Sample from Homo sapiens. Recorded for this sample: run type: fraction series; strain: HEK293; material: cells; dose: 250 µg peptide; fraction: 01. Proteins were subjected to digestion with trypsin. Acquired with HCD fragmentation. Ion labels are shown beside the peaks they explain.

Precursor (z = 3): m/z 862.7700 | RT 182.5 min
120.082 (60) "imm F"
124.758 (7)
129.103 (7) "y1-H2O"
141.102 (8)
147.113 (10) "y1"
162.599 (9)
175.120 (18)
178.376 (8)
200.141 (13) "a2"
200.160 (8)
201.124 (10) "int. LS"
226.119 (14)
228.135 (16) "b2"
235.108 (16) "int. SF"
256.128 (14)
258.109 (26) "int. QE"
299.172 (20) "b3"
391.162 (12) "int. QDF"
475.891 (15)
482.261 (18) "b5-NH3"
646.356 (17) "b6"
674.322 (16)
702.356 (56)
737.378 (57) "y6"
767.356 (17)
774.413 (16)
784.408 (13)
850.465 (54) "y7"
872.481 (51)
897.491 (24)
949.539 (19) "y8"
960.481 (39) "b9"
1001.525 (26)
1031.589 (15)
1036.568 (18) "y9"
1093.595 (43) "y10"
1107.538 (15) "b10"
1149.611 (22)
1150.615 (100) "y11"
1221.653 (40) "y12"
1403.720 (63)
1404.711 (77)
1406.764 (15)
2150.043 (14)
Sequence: QVALSFAQDFQEAGGSVLTNFEVK isolated at M+1
Confidence: 90%
Other possibilities: -
Bonds covered: 13 of 23
Species: Homo sapiens
Order not fixed by the main ion series: Q1-V2, L4-F6, A7-D9, Q11-E12, T19-V23